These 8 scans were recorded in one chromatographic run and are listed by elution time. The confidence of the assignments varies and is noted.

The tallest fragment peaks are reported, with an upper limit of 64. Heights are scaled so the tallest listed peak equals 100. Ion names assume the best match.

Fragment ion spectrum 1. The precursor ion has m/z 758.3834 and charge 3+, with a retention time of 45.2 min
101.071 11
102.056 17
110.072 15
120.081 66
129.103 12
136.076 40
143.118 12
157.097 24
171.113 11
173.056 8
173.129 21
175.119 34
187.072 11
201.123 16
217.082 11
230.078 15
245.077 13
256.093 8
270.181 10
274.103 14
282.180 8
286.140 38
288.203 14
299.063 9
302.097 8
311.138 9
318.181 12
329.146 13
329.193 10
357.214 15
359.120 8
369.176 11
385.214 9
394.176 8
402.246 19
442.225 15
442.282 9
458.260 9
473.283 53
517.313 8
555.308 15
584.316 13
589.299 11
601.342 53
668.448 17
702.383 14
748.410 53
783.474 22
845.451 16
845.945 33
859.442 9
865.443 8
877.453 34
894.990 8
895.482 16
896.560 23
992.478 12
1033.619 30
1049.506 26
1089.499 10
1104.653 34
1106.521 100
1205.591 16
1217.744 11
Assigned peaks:
- 1106.521: y10
- 120.081: imm(F)
- 748.410: y6
- 601.342: y5
- 473.283: y4
- 136.076: imm(Y)
- 286.140: b3
- 175.119: y1
- 877.453: y7
- 1049.506: y9
- 157.097: internal VG
- 173.129: internal TV-CO
- 402.246: y3
- 102.056: imm(E)
- 201.123: internal TV
- 1205.591: y11
- 442.225: b5
- 230.078: internal GGD
- 288.203: y2
- 702.383: b7
- 584.316: y5-NH3
- 329.146: internal GDVG
- 245.077: internal DE
- 143.118: a2
- 992.478: y8
- 318.181: internal GLF
- 129.103: internal VG-CO
- 171.113: b2
- 101.071: imm(Q)
- 217.082: internal DE-CO
- 270.181: internal VGL
- 1089.499: y10-NH3
- 311.138: internal FY
- 859.442: y7-H2O
- 302.097: internal GDE
- 359.120: internal GGDE
- 173.056: internal GD
- 865.443: b8
Peptide call: IGDVGLFYTTVGGDEFQANLR via the M+1 peak
Confidence: 99%

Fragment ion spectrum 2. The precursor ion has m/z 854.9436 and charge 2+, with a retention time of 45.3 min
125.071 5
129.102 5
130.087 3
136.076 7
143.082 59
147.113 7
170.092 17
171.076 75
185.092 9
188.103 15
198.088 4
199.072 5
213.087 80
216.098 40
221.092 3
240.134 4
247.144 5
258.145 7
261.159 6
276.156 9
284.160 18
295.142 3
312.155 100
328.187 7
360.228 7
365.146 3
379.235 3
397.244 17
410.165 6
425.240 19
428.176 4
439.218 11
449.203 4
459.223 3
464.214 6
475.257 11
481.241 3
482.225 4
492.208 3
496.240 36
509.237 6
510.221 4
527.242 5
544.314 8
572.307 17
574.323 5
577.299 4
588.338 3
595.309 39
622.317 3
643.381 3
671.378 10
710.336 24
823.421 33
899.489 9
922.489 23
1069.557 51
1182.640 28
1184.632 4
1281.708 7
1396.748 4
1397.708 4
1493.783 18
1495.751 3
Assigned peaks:
- 312.155: internal PDV
- 213.087: internal PD
- 1069.557: y9
- 216.098: b2
- 595.309: y5
- 496.240: y4
- 823.421: y7
- 1182.640: y10
- 710.336: y6
- 922.489: y8
- 425.240: internal PDVI
- 1493.783: y13
- 572.307: internal PDVIF
- 188.103: a2
- 439.218: y3
- 475.257: internal DVIF
- 671.378: internal PDVIFV
- 276.156: y2
- 185.092: internal PD-CO
- 360.228: internal VIF
- 1281.708: y11
- 328.187: internal DVI
- 258.145: y2-H2O
- 147.113: y1
- 136.076: imm(Y)
- 509.237: b5-H2O
- 261.159: internal IF
- 410.165: b4-H2O
- 527.242: b5
- 129.102: y1-H2O
- 247.144: internal FV
- 198.088: b2-H2O
- 1396.748: y12
- 449.203: internal VGYE
- 577.299: y5-H2O
- 428.176: b4
- 622.317: b6-H2O
- 221.092: internal GY
- 130.087: y1-NH3
- 295.142: b3-H2O
Peptide call: (+57.02)-GTPDVIFVLDVGYEK
Confidence: 25%

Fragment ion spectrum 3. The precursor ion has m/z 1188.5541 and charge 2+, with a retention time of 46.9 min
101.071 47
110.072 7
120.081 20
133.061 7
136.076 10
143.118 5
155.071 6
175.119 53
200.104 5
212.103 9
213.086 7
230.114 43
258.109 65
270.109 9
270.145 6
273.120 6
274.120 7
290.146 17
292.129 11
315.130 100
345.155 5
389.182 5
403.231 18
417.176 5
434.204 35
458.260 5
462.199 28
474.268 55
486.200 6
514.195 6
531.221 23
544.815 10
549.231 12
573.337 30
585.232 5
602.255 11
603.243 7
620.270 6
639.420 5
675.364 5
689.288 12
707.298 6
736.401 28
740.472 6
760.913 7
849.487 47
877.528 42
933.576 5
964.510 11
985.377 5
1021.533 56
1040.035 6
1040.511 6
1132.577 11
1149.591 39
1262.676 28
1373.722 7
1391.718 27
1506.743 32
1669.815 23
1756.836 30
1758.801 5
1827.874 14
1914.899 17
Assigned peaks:
- 315.130: b3
- 258.109: b2
- 1021.533: y9
- 474.268: y4
- 175.119: y1
- 849.487: y7
- 101.071: a1
- 230.114: a2
- 1149.591: y10
- 434.204: a4
- 1506.743: y13
- 1756.836: y15
- 573.337: y5
- 462.199: b4
- 736.401: y6
- 1262.676: y11
- 1391.718: y12
- 1669.815: y14
- 531.221: b5-H2O
- 120.081: imm(F)
- 403.231: y3
- 1914.899: y17
- 290.146: y2
- 1827.874: y16
- 689.288: b7-H2O
- 549.231: b5
- 602.255: b6-H2O
- 292.129: internal GFS
- 964.510: y8
- 136.076: imm(Y)
- 274.120: internal GFS-H2O
- 620.270: b6
- 707.298: b7
- 273.120: y2-NH3
Peptide call: (+57.02)-AEGFSASYDELQGDLYVALDR
Confidence: 65%
Could also be: AE(+57.02)GFSASYDELQGDLYVALDR (5%)

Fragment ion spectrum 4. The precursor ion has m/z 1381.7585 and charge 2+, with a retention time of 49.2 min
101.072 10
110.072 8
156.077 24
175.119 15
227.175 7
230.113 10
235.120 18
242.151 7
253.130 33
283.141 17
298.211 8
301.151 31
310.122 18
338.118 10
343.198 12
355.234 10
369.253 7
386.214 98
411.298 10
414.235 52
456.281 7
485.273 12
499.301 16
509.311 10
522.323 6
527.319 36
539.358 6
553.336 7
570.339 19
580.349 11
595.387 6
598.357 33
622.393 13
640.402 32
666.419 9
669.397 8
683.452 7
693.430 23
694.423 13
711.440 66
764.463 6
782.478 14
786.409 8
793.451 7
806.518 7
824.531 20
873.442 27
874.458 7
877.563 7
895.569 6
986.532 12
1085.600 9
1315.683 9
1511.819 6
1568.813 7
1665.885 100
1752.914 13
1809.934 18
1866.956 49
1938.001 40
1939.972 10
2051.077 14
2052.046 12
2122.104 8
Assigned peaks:
- 1665.885: y16
- 386.214: y3
- 711.440: b7
- 414.235: b4
- 1866.956: y19
- 1938.001: y20
- 527.319: b5
- 640.402: b6
- 301.151: b3
- 873.442: y8
- 693.430: b7-H2O
- 824.531: b8
- 570.339: y5
- 1809.934: y18
- 283.141: b3-H2O
- 499.301: y4
- 175.119: y1
- 2051.077: y21
- 694.423: b7-NH3
- 622.393: b6-H2O
- 1752.914: y17
- 986.532: y9
- 343.198: internal TQL
- 509.311: b5-H2O
- 101.072: imm(Q)
- 411.298: internal LILA
- 355.234: internal QLI
- 230.113: internal TQ
- 1085.600: y10
- 1315.683: y12
- 298.211: internal ILA
- 786.409: y7
- 2122.104: y22
- 806.518: b8-H2O
- 227.175: internal LI
- 242.151: internal QL
- 1568.813: y15
- 456.281: internal TQLI
- 877.563: b9-H2O
- 369.253: internal LAIA
- 895.569: b9
- 1511.819: y14
Peptide call: ATQLILAIAGGSPGPVTEVISSEALPNR via the M+1 peak
Confidence: 99%

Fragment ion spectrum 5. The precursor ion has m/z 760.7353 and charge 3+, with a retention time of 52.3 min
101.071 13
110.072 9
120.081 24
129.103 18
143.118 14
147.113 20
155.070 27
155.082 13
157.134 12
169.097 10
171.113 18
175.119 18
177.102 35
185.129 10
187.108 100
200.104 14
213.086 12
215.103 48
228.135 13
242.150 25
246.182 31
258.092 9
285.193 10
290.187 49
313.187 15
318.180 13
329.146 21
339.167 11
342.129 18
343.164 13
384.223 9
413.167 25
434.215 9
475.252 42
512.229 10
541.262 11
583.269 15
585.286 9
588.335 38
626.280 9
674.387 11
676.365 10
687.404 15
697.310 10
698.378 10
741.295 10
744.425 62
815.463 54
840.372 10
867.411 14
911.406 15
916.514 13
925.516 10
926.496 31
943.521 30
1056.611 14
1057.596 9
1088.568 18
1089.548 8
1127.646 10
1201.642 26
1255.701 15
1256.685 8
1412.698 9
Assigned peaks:
- 187.108: a2
- 744.425: y8
- 815.463: y9
- 215.103: b2
- 475.252: y5
- 588.335: y6
- 926.496: y10-NH3
- 246.182: y2
- 943.521: y10
- 413.167: internal PDEA
- 242.150: internal IQ
- 329.146: b3
- 147.113: y1
- 129.103: y1-H2O
- 342.129: internal PDE
- 171.113: internal AV
- 583.269: internal PDEAVA
- 687.404: y7
- 313.187: internal AIQ
- 911.406: b9
- 1255.701: y14
- 1056.611: y11
- 200.104: internal QA
- 143.118: internal AV-CO
- 343.164: internal LGGD
- 228.135: internal AGV
- 101.071: imm(Q)
- 157.134: internal AL-CO
- 213.086: internal PD
- 1127.646: y12
- 185.129: internal AL
- 840.372: b8
- 925.516: y10-H2O
- 384.223: internal AAIQ
Peptide call: DVNPDEAVALGAAIQAGVLGGDVK via the M+1 peak
Confidence: 99%

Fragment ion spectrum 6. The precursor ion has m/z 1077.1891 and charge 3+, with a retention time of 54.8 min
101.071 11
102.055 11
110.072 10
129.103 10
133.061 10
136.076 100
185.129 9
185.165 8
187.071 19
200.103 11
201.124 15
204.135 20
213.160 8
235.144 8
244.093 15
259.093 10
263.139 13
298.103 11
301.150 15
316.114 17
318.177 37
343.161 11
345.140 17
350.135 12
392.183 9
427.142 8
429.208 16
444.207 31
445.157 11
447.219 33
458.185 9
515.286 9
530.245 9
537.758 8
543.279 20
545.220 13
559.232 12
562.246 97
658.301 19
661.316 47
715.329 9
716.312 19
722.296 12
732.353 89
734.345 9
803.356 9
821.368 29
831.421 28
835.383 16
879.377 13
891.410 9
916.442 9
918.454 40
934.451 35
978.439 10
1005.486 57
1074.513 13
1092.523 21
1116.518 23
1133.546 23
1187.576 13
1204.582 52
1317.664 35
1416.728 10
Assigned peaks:
- 136.076: imm(Y)
- 562.246: y5
- 732.353: y7
- 1005.486: y10
- 1204.582: y12
- 661.316: y6
- 918.454: y9
- 318.177: y3
- 934.451: b8
- 1317.664: y13
- 447.219: y4
- 444.207: b4
- 821.368: b7
- 831.421: y8
- 1116.518: y11-NH3
- 1133.546: y11
- 1092.523: b10
- 543.279: b5
- 204.135: y2
- 187.071: internal EG
- 658.301: b6
- 316.114: internal EEG
- 345.140: internal TDQ
- 429.208: y4-H2O
- 201.124: b2
- 301.150: y3-NH3
- 244.093: internal DQ
- 545.220: y5-NH3
- 1074.513: b10-H2O
- 263.139: internal YV
- 350.135: internal GEY
- 102.055: imm(E)
- 298.103: internal EEG-H2O
- 200.103: internal AQ
- 445.157: internal EEGE
- 101.071: imm(Q)
- 343.161: internal DQV
- 129.103: y1-H2O
- 1416.728: y14
- 259.093: internal EE
- 515.286: a5
- 715.329: y7-NH3
- 392.183: internal DYI
- 185.129: internal AI
- 916.442: b8-H2O
- 458.185: internal DQVD
- 803.356: b7-H2O
- 213.160: internal VI
- 235.144: internal YV-CO
- 185.165: internal VI-CO
Peptide call: VTDQVDYISAIEEGEYVIAQSSVAVDENGK via the M+1 peak
Confidence: 99%

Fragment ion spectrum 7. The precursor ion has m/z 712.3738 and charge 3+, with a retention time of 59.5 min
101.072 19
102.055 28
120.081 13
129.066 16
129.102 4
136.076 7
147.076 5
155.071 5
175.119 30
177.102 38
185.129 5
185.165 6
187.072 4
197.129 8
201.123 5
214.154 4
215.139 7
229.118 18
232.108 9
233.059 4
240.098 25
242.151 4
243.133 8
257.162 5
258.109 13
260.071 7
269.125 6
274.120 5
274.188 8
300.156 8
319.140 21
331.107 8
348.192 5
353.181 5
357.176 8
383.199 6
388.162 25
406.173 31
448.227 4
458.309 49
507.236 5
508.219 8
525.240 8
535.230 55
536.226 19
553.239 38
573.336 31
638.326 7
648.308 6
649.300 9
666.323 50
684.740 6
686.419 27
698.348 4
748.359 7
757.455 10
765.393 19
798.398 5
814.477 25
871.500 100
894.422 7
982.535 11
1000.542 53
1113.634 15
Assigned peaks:
- 871.500: y9
- 535.230: b4-H2O
- 1000.542: y10
- 666.323: b5
- 458.309: y4
- 177.102: a1
- 553.239: b4
- 573.336: y5
- 406.173: b3
- 175.119: y1
- 102.055: imm(E)
- 686.419: y6
- 814.477: y8
- 240.098: internal EQ-H2O
- 388.162: b3-H2O
- 319.140: b2
- 765.393: b6
- 101.072: imm(Q)
- 229.118: internal VE
- 129.066: internal GA
- 1113.634: y11
- 120.081: imm(F)
- 258.109: internal EQ
- 982.535: y10-H2O
- 757.455: y7
- 649.300: b5-NH3
- 243.133: internal LE
- 357.176: internal VEQ
- 274.188: y2
- 300.156: internal LEG
- 638.326: a5
- 215.139: internal LE-CO
- 648.308: b5-H2O
- 201.123: internal VE-CO
- 348.192: internal SFI
- 185.129: internal AI
- 257.162: y2-NH3
- 242.151: internal QL
- 187.072: internal EG
- 214.154: internal QL-CO
Peptide call: (+57.02)-FNSFIVEQLEGGAIDALVR
Confidence: 75%

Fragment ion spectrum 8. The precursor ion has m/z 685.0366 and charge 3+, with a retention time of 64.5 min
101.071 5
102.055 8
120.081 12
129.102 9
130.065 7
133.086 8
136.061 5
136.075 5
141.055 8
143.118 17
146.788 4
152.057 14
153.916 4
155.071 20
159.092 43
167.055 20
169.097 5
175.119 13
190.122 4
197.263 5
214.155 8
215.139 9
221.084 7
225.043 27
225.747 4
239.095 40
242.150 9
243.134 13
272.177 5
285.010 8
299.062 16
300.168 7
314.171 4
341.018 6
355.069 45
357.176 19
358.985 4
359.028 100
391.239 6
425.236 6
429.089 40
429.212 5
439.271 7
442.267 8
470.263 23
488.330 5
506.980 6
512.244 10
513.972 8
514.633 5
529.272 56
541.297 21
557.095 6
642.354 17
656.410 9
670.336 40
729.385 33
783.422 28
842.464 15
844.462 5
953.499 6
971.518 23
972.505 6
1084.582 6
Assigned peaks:
- 529.272: y4
- 159.092: imm(W)
- 670.336: b6
- 729.385: y6
- 783.422: b7
- 971.518: y8
- 470.263: b4
- 541.297: b5
- 357.176: b3
- 642.354: y5
- 143.118: a1
- 842.464: y7
- 243.134: internal EL
- 175.119: y1
- 512.244: y4-NH3
- 215.139: internal EL-CO
- 242.150: b2
- 214.155: a2
- 102.055: imm(E)
- 442.267: a4
- 300.168: internal LW
- 1084.582: y9
- 953.499: y8-H2O
- 101.071: imm(Q)
- 272.177: internal LW-CO
- 429.212: internal ELW
- 314.171: internal LAE
Peptide call: (+57.02)-IADLAELWLEISIPQER
Confidence: 75%

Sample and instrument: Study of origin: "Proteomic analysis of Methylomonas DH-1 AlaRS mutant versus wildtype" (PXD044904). The sample material stems from Methylomonas sp. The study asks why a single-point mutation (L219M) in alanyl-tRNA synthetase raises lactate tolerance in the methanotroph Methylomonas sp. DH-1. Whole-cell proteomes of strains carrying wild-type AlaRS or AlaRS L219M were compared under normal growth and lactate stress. The peptides come from proteins digested with trypsin. Instrument: Q Exactive Plus (fragmentation by HCD).